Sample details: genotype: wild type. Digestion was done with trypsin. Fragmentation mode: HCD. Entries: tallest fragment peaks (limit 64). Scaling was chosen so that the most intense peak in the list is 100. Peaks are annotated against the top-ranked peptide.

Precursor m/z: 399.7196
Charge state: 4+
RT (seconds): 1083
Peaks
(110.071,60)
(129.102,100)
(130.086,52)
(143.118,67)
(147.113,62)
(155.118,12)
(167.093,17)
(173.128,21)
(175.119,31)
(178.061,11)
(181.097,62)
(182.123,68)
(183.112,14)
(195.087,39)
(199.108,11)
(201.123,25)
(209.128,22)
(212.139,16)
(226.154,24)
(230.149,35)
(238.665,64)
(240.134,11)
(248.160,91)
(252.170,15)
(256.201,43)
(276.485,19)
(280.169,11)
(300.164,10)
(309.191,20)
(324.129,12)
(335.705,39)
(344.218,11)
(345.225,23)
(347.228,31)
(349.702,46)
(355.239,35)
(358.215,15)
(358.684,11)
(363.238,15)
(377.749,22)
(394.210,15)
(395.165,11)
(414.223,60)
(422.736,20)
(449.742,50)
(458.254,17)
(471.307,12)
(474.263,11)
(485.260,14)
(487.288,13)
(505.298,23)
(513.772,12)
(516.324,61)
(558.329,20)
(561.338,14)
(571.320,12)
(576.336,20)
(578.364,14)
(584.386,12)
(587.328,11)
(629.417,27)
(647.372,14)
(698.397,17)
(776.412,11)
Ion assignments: {"147.113": "y1", "248.160": "y2", "347.228": "y3", "505.298": "y5", "576.336": "y6", "647.372": "y7", "776.412": "y8", "129.102": "y1-H2O", "130.086": "y1-NH3", "230.149": "y2-H2O", "487.288": "y5-H2O", "558.329": "y6-H2O", "324.129": "internal GHE", "395.165": "internal GHEA", "110.071": "Imm-H"}
Peptide: (+57.02)-KPMVLGHEAAGTVTK
Posterior probability: 0.60
Alternative assignments: KPMVLGH(+57.02)EAAGTVTK (prob. 0.05)
Observed mass: 1594.849 Da